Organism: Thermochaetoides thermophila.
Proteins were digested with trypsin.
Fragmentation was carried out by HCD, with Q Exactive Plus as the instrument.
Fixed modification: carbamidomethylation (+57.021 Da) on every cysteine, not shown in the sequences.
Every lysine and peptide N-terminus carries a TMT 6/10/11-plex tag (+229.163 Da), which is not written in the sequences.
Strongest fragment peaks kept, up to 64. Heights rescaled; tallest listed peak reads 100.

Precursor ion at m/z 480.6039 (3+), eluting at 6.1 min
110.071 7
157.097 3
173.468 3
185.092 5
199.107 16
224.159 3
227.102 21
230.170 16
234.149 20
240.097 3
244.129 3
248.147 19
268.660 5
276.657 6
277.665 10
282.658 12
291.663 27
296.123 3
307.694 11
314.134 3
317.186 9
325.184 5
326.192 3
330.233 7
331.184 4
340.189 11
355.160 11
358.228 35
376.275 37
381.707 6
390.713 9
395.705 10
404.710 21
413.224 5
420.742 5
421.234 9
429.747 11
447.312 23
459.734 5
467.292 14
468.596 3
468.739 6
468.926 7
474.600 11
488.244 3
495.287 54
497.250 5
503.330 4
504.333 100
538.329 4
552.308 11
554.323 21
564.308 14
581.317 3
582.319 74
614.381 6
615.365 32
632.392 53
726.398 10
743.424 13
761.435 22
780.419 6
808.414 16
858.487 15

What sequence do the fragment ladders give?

The precursor at m/z 480.6039 with charge 3+ has a neutral mass of 1438.790 Da.

The y ions, taken from the C-terminus, build up from water plus a proton (19.018):
y1 376.275: +357.257 = K(+229.16)
y2 447.312: +71.037 = A
y3 504.333: +57.021 = G
y4 632.392: +128.059 = Q
y5 761.435: +129.043 = E
y6 858.487: +97.052 = P
Remaining mass between the last y ion and MH+: 581.31 = a gap (residues unknown)

b series, N-terminal residue first, counted from a proton (1.007):
b1 358.228: +357.221 = Q with the terminal +229.16
b2 495.287: +137.059 = H
b3 582.319: +87.032 = S
b5 808.414: +226.095 = a gap, perhaps E + P

So the match is QHSPEQGAK, and its mass works out to 1438.793 Da.

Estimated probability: 99%
Ion assignments:
110.071 → H immonium
157.097 → internal SP-CO
185.092 → internal SP
199.107 → internal PE-CO
224.159 → y2++
227.102 → internal PE
230.170 → tag ion
248.147 → b2++
282.658 → b3-H2O++
291.663 → b3++
296.123 → internal SPE-H2O
314.134 → internal SPE
330.233 → a1
331.184 → b4-H2O++
340.189 → b4++
355.160 → internal PEQ
358.228 → b1
376.275 → y1
395.705 → b5-H2O++
404.710 → b5++
420.742 → y6-H2O++
421.234 → y6-NH3++
429.747 → y6++
447.312 → y2
459.734 → b6-H2O++
467.292 → a2
468.739 → b6++
474.600 → p-H2O+++
488.244 → b7-H2O++
495.287 → b2
497.250 → b7++
504.333 → y3
554.323 → a3
564.308 → b3-H2O
582.319 → b3
614.381 → y4-H2O
615.365 → y4-NH3
632.392 → y4
743.424 → y5-H2O
761.435 → y5
780.419 → a5
808.414 → b5
858.487 → y6